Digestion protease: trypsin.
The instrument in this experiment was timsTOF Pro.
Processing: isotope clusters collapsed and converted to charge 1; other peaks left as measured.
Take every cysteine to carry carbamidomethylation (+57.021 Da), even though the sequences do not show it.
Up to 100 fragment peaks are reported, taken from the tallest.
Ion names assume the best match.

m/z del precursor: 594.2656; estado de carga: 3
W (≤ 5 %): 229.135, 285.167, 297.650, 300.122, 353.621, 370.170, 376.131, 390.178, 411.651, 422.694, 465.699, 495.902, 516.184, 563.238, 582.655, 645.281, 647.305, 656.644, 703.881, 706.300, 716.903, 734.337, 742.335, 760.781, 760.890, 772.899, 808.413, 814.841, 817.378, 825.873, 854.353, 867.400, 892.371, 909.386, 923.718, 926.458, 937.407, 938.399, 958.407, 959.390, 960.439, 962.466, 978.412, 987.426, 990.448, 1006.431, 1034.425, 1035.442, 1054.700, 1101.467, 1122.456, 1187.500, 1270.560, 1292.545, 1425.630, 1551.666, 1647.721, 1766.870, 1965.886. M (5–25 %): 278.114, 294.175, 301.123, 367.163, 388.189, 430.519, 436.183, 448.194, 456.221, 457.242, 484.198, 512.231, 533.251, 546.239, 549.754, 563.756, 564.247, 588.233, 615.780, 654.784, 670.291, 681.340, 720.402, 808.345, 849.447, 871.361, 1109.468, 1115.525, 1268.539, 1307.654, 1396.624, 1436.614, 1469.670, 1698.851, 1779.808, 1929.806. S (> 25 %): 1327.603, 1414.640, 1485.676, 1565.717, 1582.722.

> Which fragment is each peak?
y3	457.242
y4²⁺	297.650
y5	681.340
y8	1115.525
y9²⁺	615.780
y10	1327.603
y11	1414.640
y12	1485.676
y13	1582.722
b4	367.163
b9	937.407
b11	1187.500
y8-NH3²⁺	549.754
y11-H2O	1396.624
y12-H2O²⁺	734.337
y13-NH3	1565.717
b3-H2O	278.114
b5-H2O	436.183
int. SPDR	456.221

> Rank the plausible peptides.
  [Gln->pyro-Glu]-QSPASPDRDYSHYFK: firm

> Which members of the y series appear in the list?
y3, y4, y5, y8, y9, y10, y11, y12 and y13.

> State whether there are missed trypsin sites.
Cleavage was missed after R8, for a total of 1.